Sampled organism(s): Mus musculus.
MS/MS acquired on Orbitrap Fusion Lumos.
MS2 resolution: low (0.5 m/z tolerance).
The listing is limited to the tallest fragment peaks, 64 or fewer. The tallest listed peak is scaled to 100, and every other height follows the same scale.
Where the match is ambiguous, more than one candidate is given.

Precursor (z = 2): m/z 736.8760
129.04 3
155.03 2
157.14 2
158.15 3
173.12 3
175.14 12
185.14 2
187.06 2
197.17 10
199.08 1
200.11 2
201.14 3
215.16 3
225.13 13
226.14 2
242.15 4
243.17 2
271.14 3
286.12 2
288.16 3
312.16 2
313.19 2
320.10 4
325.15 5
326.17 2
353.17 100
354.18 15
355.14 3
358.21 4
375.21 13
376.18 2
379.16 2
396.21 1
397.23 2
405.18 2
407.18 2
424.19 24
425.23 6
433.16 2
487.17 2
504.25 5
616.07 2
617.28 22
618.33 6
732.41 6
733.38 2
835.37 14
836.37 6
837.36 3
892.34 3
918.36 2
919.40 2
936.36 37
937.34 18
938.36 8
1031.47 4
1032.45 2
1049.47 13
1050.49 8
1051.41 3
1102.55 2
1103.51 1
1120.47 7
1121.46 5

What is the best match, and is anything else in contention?
(-17.03)-QLQALTCDLESLR
ID confidence: 99%
Next best: n/a

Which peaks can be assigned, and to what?
y1-H2O (157.14); y1-NH3 (158.15); y1 (175.14); a2 (197.17); b2 (225.13); y2-NH3 (271.14); y2 (288.16); a3 (325.15); b3 (353.17); b3 13C (354.18); y3-NH3 (358.21); y3 (375.21); y3 13C (376.18); b4-NH3 (407.18); b4 (424.19); b4 13C (425.23); y4 (504.25); y5 (617.28); y5 13C (618.33); y6 (732.41); y6 13C (733.38); y7 (835.37); y7 13C (836.37); y8-H2O (918.36); y8 (936.36); y8 13C (937.34); y9-H2O (1031.47); y9 (1049.47); y9 13C (1050.49); y10 (1120.47); y10 13C (1121.46)

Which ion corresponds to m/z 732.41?
m/z 732.41: y6, the last 6 residues (DLESLR), charge 1+.